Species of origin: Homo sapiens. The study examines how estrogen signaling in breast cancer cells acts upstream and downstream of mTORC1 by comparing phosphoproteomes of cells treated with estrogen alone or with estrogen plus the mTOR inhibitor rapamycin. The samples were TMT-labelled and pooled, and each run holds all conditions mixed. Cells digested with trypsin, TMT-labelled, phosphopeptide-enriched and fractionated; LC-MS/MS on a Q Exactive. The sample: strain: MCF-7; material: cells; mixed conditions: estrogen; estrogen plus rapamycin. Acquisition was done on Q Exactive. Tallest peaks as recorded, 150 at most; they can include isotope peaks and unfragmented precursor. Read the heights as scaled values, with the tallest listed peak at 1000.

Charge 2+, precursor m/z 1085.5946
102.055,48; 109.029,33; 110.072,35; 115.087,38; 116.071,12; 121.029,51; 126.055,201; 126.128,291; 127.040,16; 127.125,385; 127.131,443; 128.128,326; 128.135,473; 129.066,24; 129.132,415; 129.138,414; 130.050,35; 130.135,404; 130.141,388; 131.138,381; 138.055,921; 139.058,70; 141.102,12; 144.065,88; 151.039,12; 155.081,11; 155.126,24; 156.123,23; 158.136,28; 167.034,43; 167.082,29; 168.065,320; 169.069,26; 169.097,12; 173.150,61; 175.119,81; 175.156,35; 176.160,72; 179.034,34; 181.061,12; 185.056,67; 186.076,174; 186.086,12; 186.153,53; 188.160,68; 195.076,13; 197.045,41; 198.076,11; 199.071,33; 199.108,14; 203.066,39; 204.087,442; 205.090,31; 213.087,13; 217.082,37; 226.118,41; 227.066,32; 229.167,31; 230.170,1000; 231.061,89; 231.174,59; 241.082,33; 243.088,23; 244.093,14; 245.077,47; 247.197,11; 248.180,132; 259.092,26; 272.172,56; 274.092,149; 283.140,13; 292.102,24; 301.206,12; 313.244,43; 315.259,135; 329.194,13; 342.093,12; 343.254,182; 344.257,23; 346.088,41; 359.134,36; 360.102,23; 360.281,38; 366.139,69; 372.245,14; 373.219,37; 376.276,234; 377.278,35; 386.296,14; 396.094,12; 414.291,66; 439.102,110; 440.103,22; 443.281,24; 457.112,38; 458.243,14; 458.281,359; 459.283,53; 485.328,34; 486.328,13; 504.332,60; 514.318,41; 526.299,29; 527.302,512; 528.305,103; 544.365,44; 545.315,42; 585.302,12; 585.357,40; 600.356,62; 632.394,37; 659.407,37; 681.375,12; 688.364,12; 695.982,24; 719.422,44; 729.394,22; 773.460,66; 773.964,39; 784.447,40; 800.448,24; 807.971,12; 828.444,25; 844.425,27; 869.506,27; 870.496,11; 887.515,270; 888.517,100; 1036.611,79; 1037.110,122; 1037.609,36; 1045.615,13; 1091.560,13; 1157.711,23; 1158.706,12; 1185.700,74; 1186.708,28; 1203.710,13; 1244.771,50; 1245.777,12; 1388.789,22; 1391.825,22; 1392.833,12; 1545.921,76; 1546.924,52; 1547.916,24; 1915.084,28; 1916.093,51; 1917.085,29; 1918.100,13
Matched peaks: 376.276 -> y1 | 504.332 -> y2 | 632.394 -> y3 | 719.422 -> y4 | 887.515 -> y6 | 1244.771 -> y7 | 1545.921 -> y10 | 773.460 -> y10++ | 343.254 -> b1 | 458.281 -> b2 | 486.328 -> y2-H2O | 869.506 -> y6-H2O | 807.971 -> y11-H3PO4++ | 527.302 -> b3-H3PO4 | 681.375 -> b5-H3PO4 | 828.444 -> b6-H3PO4 | 1185.700 -> b7-H3PO4 | 315.259 -> a1 | 1036.611 -> prec-H3PO4++ | 659.407 -> PGFK[+229.1629] internal | 230.170 -> tag ion | 126.128 -> tag reporter | 127.125 -> tag reporter | 127.131 -> tag reporter | 128.128 -> tag reporter | 128.135 -> tag reporter | 129.132 -> tag reporter | 129.138 -> tag reporter | 130.135 -> tag reporter | 130.141 -> tag reporter | 131.138 -> tag reporter | 231.174 -> tag ion iso1 | 344.257 -> b1 iso1 | 377.278 -> y1 iso1 | 459.283 -> b2 iso1 | 528.305 -> b3-H3PO4 iso1 | 773.964 -> y10++ iso1 | 870.496 -> y6-H2O iso1 | 888.517 -> y6 iso1 | 1037.110 -> prec-H3PO4++ iso1 | 1037.609 -> prec-H3PO4++ iso2 | 1186.708 -> b7-H3PO4 iso1 | 1245.777 -> y7 iso1 | 1546.924 -> y10 iso1 | 1547.916 -> y10 iso2
Peptide: [+229.1629]-IDS[+79.9663]PGFK[+229.1629]PASQQK[+229.1629]
Probability correct: 0.99
Modifications: a TMT 6/10/11-plex tag on the N-terminus, phosphorylation on S3, a TMT 6/10/11-plex tag on K7 and a TMT 6/10/11-plex tag on K13; Bond coverage: 9 of 12; Protein match: Tight junction protein 1 (TJP1, Q07157); Location: 910-922; Protein's organism: Homo sapiens; Residues the ladder does not order: P4-F6, P8-A9